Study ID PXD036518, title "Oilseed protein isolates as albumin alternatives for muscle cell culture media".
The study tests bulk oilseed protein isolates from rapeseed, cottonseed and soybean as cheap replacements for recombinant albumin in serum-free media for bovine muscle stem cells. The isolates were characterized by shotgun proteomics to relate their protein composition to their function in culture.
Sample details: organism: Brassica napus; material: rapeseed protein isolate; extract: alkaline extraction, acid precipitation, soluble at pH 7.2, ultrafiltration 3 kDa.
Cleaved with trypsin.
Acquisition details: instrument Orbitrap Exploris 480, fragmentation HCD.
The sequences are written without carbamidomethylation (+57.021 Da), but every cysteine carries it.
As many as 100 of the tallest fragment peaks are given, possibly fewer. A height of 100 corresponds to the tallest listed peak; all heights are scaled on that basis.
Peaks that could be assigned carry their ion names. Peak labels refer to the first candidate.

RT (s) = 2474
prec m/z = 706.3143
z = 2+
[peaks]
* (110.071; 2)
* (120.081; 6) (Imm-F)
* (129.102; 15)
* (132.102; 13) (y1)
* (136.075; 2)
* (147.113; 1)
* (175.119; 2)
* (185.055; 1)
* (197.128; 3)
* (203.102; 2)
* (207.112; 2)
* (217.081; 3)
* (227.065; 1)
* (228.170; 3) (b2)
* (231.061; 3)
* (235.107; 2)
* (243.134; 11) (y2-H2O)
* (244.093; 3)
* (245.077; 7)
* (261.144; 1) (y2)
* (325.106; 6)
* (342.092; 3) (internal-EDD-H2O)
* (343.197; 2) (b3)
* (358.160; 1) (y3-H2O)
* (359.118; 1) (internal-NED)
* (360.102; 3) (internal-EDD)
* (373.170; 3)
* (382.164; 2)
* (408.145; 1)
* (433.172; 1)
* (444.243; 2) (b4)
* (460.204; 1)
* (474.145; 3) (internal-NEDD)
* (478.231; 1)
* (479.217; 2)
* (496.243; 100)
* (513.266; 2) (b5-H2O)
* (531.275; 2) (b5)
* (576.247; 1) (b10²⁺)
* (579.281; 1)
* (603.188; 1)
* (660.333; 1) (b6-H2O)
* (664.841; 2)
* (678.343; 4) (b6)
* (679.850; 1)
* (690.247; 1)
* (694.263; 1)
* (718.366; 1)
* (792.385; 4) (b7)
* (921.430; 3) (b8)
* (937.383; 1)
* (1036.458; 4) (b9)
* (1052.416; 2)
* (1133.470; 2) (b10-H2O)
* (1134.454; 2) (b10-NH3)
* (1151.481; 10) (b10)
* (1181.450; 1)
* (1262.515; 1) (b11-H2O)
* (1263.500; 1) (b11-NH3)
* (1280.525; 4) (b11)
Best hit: VKDTSFNEDDEL (confidence 0.98)
Monoisotopic mass: 1410.6151 Da | Intensity explained: 33% | Bonds covered: 10 of 11 | Source protein: (rape) hypothetical protein (DARMORV10_A03P40220.1, A0A816W1T1) | Position in protein: 275-286 | Species: Brassica napus | Precursor neutral mass: 1410.614 Da | Stretches of unproven order: V1-K2